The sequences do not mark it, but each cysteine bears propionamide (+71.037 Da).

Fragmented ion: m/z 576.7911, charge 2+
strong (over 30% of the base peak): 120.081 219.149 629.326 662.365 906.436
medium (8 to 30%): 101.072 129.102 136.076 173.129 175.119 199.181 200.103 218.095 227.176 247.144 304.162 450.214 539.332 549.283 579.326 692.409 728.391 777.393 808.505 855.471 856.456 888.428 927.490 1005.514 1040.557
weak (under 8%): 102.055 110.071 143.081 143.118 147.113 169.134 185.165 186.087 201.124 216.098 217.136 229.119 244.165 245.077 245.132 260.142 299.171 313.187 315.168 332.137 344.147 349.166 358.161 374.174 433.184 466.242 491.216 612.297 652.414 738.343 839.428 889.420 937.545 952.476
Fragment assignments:
175.119: y1
349.166: y2
450.214: y3
549.283: y4
662.365: y5
777.393: y6
906.436: y7
1005.514: y8
247.144: b2
491.216: b4
332.137: y2-NH3
433.184: y3-NH3
888.428: y7-H2O
219.149: a2
173.129: VT-CO internal
201.124: VT internal
229.119: VE internal
245.077: ED internal
344.147: VED internal
358.161: EDL internal
102.055: Imm-E
120.081: Imm-F
Shortlist:
  FVEDLVTCR: 0.99
Calculated monoisotopic mass: 1151.5645 Da | Precursor mass error: +2.7 ppm | Share of listed intensity explained: 55% | Backbone bonds with an ion: 8 of 8 | Measured neutral mass: 1151.568 Da

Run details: Proteolytic enzyme: trypsin. Measurements were performed with Q Exactive as the instrument.